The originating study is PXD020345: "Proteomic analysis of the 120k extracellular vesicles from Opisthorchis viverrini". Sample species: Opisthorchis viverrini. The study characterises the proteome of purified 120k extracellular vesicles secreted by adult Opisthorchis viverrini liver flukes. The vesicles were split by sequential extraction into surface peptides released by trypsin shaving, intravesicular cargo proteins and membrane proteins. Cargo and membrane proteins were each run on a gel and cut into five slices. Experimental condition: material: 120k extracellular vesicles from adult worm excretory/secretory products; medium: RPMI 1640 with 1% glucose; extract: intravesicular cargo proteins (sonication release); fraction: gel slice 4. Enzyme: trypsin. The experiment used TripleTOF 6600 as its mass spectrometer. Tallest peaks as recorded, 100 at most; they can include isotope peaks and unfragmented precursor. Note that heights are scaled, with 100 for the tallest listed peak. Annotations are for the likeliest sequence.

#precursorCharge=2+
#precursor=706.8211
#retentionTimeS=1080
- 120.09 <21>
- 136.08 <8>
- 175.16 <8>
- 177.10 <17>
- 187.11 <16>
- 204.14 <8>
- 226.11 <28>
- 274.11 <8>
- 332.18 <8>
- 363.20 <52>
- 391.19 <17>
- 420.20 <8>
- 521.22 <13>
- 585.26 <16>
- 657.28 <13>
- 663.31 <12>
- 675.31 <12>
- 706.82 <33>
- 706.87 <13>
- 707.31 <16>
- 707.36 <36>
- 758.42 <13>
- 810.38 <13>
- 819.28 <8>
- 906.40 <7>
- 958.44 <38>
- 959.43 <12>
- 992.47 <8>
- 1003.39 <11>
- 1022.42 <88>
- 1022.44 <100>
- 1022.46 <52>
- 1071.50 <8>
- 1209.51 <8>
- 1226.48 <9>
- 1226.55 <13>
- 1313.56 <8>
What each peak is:
mz,ion
187.11,b2
204.14,y2
226.11,b3-H2O
332.18,y7++
363.20,a4
391.19,b4
420.20,y4
585.26,y11++
657.28,y13++
663.31,y7
706.82,precursor++
810.38,y8
958.44,y10-CH4SO
1022.44,y10
1209.51,b12
1226.55,y12
1313.56,y13
Proposed sequence: VSGFPDM(+15.99)AATTDGK
Estimated confidence: 99%
Modified residues: oxidation on M7
Elemental formula: C59H93N15O23S
Theoretical neutral mass: 1411.6289 Da
Precursor error: -0.9 ppm
Explained intensity: 52%
Bonds covered: 8 of 13
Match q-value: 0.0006
Measured neutral mass: 1411.628 Da